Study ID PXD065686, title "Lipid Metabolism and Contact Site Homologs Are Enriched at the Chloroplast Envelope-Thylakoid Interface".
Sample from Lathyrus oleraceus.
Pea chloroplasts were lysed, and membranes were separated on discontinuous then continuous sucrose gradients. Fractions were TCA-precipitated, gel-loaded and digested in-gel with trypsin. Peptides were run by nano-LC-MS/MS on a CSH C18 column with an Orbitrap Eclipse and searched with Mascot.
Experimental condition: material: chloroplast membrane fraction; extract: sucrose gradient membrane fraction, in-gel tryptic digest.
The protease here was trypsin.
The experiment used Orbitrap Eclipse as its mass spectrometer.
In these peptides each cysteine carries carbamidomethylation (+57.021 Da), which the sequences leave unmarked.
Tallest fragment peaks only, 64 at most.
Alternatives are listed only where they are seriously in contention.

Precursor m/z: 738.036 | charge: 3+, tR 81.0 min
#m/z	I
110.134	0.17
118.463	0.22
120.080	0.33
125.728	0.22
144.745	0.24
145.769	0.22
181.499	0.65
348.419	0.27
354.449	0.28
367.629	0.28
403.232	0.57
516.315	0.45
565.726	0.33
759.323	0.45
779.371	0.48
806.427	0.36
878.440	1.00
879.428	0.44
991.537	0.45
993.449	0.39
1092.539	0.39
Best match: LGEHNIDVLEGNEQFINAAK selected as M+1, probability 0.90
Modified residues: none
Chemical formula: C96H151N27O33
Calculated mass: 2210.0968 Da
Explained intensity: 35%
Backbone bonds with an ion: 4 of 19
Neutral mass: 2211.086 Da (M+1 peak)
Order not shown by the fragments: L1-D7, L9-F15, N17-K20
Peak annotations: 403.232 (y_4), 516.315 (y_5), 779.371 (b_7), 878.440 (b_8), 120.080 (imm F)